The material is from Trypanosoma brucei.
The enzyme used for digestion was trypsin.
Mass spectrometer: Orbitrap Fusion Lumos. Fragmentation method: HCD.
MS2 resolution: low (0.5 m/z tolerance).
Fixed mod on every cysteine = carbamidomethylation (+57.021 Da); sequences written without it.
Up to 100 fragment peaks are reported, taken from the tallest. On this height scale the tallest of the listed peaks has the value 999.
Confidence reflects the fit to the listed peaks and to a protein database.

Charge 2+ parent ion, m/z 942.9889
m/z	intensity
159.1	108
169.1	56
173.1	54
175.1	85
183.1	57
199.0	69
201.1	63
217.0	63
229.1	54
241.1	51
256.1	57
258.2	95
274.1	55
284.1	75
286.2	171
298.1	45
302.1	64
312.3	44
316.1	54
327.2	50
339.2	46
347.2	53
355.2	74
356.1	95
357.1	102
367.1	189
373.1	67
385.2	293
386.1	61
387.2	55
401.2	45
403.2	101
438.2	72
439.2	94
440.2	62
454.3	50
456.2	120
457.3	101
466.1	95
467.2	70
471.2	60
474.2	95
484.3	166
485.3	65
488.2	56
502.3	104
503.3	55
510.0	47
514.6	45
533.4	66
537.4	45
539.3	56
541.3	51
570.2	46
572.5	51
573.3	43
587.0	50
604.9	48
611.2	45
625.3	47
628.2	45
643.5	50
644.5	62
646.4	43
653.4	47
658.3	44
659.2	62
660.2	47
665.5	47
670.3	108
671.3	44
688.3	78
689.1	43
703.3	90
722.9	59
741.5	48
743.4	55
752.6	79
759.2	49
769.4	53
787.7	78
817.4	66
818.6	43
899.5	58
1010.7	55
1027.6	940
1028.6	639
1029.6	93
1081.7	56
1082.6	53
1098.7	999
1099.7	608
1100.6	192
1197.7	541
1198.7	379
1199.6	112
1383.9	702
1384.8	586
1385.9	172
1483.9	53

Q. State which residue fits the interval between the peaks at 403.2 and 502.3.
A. Measured gap 99.1 versus residue mass 99.1: a match to valine (V).

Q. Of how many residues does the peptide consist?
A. 17 residues long.

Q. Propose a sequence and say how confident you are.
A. EGDTVWVAPLNGLWATR (99%)

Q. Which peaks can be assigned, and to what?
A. 175.1 y1, 347.2 y3, 533.4 y4, 646.4 y5, 703.3 y6, 817.4 y7, 466.1 y8(2+), 1027.6 y9, 1098.7 y10, 1197.7 y11, 1383.9 y12, 302.1 b3, 403.2 b4, 502.3 b5, 688.3 b6, 258.2 y2-H2O, 1010.7 y9-NH3, 1081.7 y10-NH3, 169.1 b2-H2O, 284.1 b3-H2O, 385.2 b4-H2O, 484.3 b5-H2O, 670.3 b6-H2O, 769.4 b7-H2O, 274.1 a3, 474.2 a5, 386.1 b4-H2O iso1, 671.3 b6-H2O iso1, 689.1 b6 iso1, 818.6 y7 iso1, 1028.6 y9 iso1, 1099.7 y10 iso1, 1198.7 y11 iso1, 1384.8 y12 iso1

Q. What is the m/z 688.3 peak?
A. For m/z 688.3, the assignment is b6: the first 6 residues (EGDTVW), charge 1+.

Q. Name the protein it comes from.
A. Oxidoreductase, putative (Tb07.30D13.370, Q57TX8), residues 90 to 106.

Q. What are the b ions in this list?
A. b3, b4, b5 and b6.